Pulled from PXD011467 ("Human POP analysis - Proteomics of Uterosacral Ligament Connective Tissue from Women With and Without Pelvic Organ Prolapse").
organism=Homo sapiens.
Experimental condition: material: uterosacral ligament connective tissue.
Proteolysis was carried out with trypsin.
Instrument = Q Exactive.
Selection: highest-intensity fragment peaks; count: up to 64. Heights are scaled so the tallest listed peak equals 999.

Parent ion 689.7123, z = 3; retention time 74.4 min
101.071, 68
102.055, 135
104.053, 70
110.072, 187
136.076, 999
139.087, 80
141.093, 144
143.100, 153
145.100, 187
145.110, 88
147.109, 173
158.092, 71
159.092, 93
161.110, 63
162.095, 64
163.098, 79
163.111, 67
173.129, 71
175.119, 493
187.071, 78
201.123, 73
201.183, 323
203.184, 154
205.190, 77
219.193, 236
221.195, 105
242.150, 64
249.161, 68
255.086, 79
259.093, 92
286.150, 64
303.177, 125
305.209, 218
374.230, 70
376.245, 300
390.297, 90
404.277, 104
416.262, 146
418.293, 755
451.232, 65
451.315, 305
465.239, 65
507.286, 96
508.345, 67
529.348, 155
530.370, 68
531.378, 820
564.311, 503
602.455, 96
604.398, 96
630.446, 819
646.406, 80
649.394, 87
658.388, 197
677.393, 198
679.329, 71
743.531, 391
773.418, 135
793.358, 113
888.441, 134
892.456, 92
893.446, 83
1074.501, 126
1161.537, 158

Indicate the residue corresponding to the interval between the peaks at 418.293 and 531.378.
The match is leucine or isoleucine (L/I): gap 113.085, residue mass 113.084.

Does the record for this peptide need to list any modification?
Yes, this peptide has an iTRAQ 8-plex tag on the N-terminus.

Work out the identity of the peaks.
  101.07 immonium Q
  102.06 immonium E
  136.08 immonium Y
  158.09 y1-NH3
  175.12 y1
  187.07 int. GE
  242.15 int. LQ
  286.15 y2-NH3
  303.18 y2
  390.30 a1
  416.26 y3
  418.29 b1
  529.35 y4
  531.38 b2
  602.46 a3
  630.45 b3
  658.39 y5
  743.53 b4
  773.42 y6
  888.44 y7
  1074.50 y9
  1161.54 y10

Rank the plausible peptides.
[+304.2054]-LLVLYSGEDDELLQR (99%)

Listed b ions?
b1, b2, b3 and b4.